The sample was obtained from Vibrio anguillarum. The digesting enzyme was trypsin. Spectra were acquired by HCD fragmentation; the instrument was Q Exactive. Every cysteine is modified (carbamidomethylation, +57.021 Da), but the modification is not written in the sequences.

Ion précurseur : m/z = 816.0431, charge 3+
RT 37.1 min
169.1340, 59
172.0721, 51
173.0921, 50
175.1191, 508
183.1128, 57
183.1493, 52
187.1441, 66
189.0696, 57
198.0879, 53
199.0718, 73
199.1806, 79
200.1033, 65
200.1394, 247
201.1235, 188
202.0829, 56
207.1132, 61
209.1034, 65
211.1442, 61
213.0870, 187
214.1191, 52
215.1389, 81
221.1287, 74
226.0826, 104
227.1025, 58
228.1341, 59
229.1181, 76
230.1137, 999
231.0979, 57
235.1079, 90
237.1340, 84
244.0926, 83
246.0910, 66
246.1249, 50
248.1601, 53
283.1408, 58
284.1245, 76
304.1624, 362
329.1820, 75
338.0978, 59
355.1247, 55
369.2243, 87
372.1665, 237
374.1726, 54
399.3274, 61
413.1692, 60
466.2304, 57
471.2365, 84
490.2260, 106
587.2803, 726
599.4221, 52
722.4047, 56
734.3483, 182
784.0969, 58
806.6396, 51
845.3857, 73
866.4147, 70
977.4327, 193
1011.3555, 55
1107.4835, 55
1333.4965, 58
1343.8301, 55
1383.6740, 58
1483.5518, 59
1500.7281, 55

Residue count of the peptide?
Residue count: 21.

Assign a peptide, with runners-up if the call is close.
YAHVTFFFNGGVENEFPGEER (99%)

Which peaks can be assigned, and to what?
y1 175.12, y2 304.16, y4 490.23, y5 587.28, y6 734.35, y8 977.43, b2 235.11, b3 372.17, b4 471.24, b7 866.41, y7-H2O 845.39, a2 207.11, internal GGV 214.12, internal PGE 284.12, internal EFP 374.17, internal PGEE 413.17

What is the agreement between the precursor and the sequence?
Error +2.0 ppm vs. calculated m/z 816.0415.